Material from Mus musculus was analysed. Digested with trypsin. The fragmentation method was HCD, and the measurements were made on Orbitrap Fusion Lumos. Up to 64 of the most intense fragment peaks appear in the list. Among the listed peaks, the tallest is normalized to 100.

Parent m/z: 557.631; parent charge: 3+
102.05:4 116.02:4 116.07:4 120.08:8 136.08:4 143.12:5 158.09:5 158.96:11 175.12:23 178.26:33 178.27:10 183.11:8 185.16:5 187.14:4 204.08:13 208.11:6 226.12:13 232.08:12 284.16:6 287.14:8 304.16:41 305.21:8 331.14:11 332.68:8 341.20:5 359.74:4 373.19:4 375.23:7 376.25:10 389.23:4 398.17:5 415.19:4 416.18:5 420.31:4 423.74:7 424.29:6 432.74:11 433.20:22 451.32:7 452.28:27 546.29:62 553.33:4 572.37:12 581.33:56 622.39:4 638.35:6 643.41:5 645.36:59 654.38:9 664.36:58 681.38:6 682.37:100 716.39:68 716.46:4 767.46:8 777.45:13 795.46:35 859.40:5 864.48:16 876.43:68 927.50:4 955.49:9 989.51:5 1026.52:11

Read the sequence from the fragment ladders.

The precursor ion (m/z 557.631, charge 3+) has a neutral mass of 1669.871 Da.

y series | from C-terminus | start H2O + H+ (19.018):
y1 175.12: +156.10 = R
y2 304.16: +129.04 = E
y3 433.20: +129.04 = E
y4 546.29: +113.09 = L/I
y5 645.36: +99.07 = V
y6 716.39: +71.03 = A
y7 876.43: +160.04 = C(+57.02)
y8 989.51: +113.08 = L/I
Subtract the last y ion from the whole peptide (MH+): 681.37 = an unread stretch

With a proton (1.007) as the starting point, the b ladder from the N-terminus reads:
b1 452.28: +451.27 = F with the terminal +304.21
b2 581.33: +129.05 = E
b3 682.37: +101.04 = T
b4 795.46: +113.09 = L/I
b5 955.49: +160.03 = C(+57.02)
b6 1026.52: +71.03 = A

Match = (+304.21)-FETLC(+57.02)AVLEER, mass (calc.) = 1669.867 Da. Caveat: nothing in these steps tells L from I.

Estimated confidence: firm, 99%
Ion assignments: b3 at 682.37 | y7 at 876.43 | y6 at 716.39 | y4 at 546.29 | y5 at 645.36 | b3-H2O at 664.36 | b2 at 581.33 | y2 at 304.16 | b4 at 795.46 | b1 at 452.28 | y1 at 175.12 | y3 at 433.20 | int C(+57.02)A-CO at 204.08 | b4-H2O at 777.45 | int C(+57.02)A at 232.08 | int C(+57.02)AV at 331.14 | b6 at 1026.52 | a3 at 654.38 | b5 at 955.49 | a4 at 767.46 | imm(F) at 120.08 | cleaved tag at 305.21 | y2-NH3 at 287.14 | a1 at 424.29 | y8 at 989.51 | y1-NH3 at 158.09 | y3-NH3 at 416.18 | y7-NH3 at 859.40 | a2 at 553.33 | a5 at 927.50 | imm(E) at 102.05 | y3-H2O at 415.19